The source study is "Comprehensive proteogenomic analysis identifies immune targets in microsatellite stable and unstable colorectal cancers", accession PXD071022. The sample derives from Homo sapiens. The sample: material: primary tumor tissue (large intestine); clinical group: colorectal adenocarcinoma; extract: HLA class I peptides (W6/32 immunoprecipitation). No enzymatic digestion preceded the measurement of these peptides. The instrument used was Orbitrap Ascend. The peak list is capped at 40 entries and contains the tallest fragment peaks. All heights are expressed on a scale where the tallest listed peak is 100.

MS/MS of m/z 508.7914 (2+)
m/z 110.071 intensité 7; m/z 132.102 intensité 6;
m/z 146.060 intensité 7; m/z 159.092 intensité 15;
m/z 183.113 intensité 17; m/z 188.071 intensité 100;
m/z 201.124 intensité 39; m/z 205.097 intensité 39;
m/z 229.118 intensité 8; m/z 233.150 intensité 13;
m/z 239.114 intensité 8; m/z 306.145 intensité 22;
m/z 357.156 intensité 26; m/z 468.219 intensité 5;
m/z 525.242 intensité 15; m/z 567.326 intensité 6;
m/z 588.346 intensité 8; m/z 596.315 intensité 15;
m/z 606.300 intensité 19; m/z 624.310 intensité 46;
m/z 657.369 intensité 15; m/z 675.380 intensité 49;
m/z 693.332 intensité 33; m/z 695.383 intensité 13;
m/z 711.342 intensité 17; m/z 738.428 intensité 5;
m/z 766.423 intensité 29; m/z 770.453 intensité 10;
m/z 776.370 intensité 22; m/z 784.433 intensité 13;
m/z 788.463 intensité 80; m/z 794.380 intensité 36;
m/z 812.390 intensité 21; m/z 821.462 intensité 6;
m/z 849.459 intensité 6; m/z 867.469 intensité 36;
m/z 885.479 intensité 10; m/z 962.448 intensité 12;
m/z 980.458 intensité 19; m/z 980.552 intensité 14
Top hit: EVISRQATI
Estimated confidence: very strong, 99%
Modified residues: none | Calculated mass: 1015.5662 Da | Mass error: +2.0 ppm | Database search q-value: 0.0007
What each peak is:
m/z 110.071 intensité 7 = none; m/z 132.102 intensité 6 = y1;
m/z 146.060 intensité 7 = none; m/z 159.092 intensité 15 = none;
m/z 183.113 intensité 17 = none; m/z 188.071 intensité 100 = none;
m/z 201.124 intensité 39 = a2; m/z 205.097 intensité 39 = none;
m/z 229.118 intensité 8 = b2; m/z 233.150 intensité 13 = y2;
m/z 239.114 intensité 8 = none; m/z 306.145 intensité 22 = none;
m/z 357.156 intensité 26 = none; m/z 468.219 intensité 5 = none;
m/z 525.242 intensité 15 = none; m/z 567.326 intensité 6 = b5-H2O;
m/z 588.346 intensité 8 = y5; m/z 596.315 intensité 15 = none;
m/z 606.300 intensité 19 = none; m/z 624.310 intensité 46 = none;
m/z 657.369 intensité 15 = y6-H2O; m/z 675.380 intensité 49 = y6;
m/z 693.332 intensité 33 = none; m/z 695.383 intensité 13 = b6-H2O;
m/z 711.342 intensité 17 = none; m/z 738.428 intensité 5 = none;
m/z 766.423 intensité 29 = b7-H2O; m/z 770.453 intensité 10 = y7-H2O;
m/z 776.370 intensité 22 = none; m/z 784.433 intensité 13 = b7;
m/z 788.463 intensité 80 = y7; m/z 794.380 intensité 36 = none;
m/z 812.390 intensité 21 = none; m/z 821.462 intensité 6 = none;
m/z 849.459 intensité 6 = none; m/z 867.469 intensité 36 = b8-H2O;
m/z 885.479 intensité 10 = b8; m/z 962.448 intensité 12 = none;
m/z 980.458 intensité 19 = none; m/z 980.552 intensité 14 = none
Probable co-eluting peptide: HTQTGVSTW (2+), giving y1 205.10, b2 239.11, y2 306.15, b4 468.22, b5 525.24, b6 624.31, b7 711.34, b8 812.39